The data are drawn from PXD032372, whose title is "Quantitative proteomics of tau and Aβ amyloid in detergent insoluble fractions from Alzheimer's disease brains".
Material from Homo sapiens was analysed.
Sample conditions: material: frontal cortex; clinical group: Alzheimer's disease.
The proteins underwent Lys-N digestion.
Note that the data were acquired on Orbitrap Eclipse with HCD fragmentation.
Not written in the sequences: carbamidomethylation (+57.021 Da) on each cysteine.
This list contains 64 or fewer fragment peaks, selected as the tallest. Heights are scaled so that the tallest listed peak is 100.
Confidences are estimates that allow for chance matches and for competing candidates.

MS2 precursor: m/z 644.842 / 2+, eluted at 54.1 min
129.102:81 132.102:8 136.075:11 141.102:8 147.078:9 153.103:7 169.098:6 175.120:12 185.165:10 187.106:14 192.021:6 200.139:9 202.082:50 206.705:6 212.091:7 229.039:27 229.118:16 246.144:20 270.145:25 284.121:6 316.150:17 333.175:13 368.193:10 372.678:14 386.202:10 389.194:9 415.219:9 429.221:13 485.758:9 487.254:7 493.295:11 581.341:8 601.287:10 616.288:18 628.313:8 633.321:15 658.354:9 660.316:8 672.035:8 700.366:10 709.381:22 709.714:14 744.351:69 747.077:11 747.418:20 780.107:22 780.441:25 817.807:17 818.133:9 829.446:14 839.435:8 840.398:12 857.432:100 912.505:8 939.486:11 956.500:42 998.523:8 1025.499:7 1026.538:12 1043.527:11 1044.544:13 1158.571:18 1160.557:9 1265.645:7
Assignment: KQETEQLVSNL
Confidence: confident
Formula: C54H93N15O21
Monoisotopic mass: 1287.6670 Da
Bond coverage: 9 of 10
Protein match: Unconventional myosin-Va (MYO5A, Q9Y4I1)
Position in protein: 1017-1027
Organism: Homo sapiens
Neutral mass: 1287.669 Da
Annotated peaks:
y1: 132.102
y2: 246.144
y3: 333.175
y10: 1160.557
b3: 386.202
b4: 487.254
b5: 616.288
b6: 744.351
b6(2+): 372.678
b7: 857.432
b7(2+): 429.221
b8: 956.500
b9: 1043.527
y2-NH3: 229.118
y3-NH3: 316.150
y4-NH3: 415.219
b3-H2O: 368.193
b7-H2O: 839.435
b7-NH3: 840.398
b8-NH3: 939.486
internal VS-H2O: 169.098
internal VS: 187.106
internal SN: 202.082